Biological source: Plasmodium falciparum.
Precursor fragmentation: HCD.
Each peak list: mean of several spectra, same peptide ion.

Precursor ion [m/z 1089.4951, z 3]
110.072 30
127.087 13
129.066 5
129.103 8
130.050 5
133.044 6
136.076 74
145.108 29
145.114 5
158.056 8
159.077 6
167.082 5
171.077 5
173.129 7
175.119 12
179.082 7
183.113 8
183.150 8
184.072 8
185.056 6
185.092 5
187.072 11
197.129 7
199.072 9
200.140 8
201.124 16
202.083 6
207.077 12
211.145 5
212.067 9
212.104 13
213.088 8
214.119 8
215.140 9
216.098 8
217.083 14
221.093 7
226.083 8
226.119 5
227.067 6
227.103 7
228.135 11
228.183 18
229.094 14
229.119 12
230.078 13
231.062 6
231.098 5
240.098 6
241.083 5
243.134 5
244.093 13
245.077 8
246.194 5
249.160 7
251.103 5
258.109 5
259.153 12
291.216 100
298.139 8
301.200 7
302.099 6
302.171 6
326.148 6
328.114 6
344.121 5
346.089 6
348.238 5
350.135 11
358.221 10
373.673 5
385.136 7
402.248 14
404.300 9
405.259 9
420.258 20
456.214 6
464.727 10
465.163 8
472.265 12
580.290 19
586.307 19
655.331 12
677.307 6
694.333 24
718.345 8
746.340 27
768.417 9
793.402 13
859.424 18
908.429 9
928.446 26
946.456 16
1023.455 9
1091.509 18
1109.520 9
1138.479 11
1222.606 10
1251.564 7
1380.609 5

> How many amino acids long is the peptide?
25 residues long.

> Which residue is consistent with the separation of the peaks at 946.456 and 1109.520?
Measured gap 163.064 versus residue mass 163.063: a match to tyrosine (Y).

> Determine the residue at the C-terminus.
Lysine, K.

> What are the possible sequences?
(+144.10)-NVNNC(+57.02)ISYIYGEDTVELDDDVNC(+57.02)EK(+144.10) [confident, 99%]

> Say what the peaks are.
imm C(cam) 133.044 | imm Y 136.076 | cleaved tag 145.108 | int(GE-CO) 159.077 | int(IS-CO) 173.129 | int(IS-H2O) 183.113 | int(GE) 187.072 | int(DT-H2O) 199.072 | int(IS) 201.124 | int(VN) 214.119 | int(EL-CO) 215.140 | int(DT) 217.083 | int(YG) 221.093 | int(ED-H2O) 227.067 | int(NN) 229.094 | int(VE) 229.119 | int(DD) 231.062 | int(EL) 243.134 | int(ED) 245.077 | int(SY) 251.103 | b1 259.153 | y1 291.216 | int(GED) 302.099 | int(DDD) 346.089 | int(YGE) 350.135 | b2 358.221 | y2-H2O 402.248 | y2 420.258 | int(YGED) 465.163 | b3 472.265 | y3 580.290 | b4 586.307 | y4-NH3 677.307 | y4 694.333 | a5 718.345 | b5 746.340 | y5 793.402 | b6 859.424 | y6 908.429 | b7-H2O 928.446 | b7 946.456 | y7 1023.455 | b8-H2O 1091.509 | b8 1109.520 | y8 1138.479 | b9 1222.606 | y9 1251.564 | y10 1380.609